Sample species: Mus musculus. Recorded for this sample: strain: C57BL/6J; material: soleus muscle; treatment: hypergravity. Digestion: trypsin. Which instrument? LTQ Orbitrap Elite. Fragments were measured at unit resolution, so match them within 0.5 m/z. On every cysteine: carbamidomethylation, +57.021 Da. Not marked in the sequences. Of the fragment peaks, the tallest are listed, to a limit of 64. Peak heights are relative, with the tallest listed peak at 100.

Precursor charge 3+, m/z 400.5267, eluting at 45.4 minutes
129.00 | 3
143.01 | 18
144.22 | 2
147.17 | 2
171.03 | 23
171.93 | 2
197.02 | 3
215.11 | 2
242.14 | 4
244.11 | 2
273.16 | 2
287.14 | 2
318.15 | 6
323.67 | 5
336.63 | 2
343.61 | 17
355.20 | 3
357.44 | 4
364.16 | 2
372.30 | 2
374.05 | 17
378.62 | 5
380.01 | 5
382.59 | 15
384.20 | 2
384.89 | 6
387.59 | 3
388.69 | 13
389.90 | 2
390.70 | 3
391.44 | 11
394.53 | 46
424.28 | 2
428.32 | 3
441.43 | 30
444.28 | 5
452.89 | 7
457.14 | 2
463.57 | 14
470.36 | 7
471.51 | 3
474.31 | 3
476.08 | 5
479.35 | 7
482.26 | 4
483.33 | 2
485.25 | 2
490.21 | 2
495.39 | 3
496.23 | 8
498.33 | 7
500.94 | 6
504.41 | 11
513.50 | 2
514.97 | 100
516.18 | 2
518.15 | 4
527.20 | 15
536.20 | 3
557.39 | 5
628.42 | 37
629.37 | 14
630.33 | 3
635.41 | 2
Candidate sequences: no peptide assigned
Precursor neutral mass: 1198.558 Da